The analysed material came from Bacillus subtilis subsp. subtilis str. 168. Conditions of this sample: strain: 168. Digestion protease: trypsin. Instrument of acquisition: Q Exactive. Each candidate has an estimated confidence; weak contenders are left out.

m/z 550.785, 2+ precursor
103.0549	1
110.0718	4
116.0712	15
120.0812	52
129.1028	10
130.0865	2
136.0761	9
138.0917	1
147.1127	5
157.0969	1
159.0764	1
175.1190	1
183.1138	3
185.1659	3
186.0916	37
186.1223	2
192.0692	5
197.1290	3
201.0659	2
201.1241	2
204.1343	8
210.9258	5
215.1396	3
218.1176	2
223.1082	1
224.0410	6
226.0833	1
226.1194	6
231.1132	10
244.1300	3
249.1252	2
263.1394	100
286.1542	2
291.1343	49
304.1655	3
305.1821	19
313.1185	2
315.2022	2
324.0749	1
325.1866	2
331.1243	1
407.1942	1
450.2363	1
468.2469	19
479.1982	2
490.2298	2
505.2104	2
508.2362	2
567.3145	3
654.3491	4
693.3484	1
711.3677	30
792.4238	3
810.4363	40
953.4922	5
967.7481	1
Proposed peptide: FE[Methyl]VGSVYTGK
Confidence: high
Chemical formula: C51H77N11O16
Monoisotopic mass: 1099.5550 Da
Matched intensity: 74%
Cleavages seen: 9 of 9
Organism: Bacillus subtilis
Observed mass: 1099.555 Da
Residues whose order the peaks leave open: none
Assignments: 147.1127: y1, 204.1343: y2, 305.1821: y3, 468.2469: y4, 567.3145: y5, 654.3491: y6, 711.3677: y7, 810.4363: y8, 953.4922: y9, 291.1343: b2, 129.1028: y1-H2O, 130.0865: y1-NH3, 186.1223: y2-H2O, 450.2363: y4-H2O, 792.4238: y8-H2O, 263.1394: a2, 157.0969: internal VG, 159.0764: internal TG, 226.1194: internal VGS-H2O, 244.1300: internal VGS, 407.1942: internal GSVY, 120.0812: imm F, 136.0761: imm Y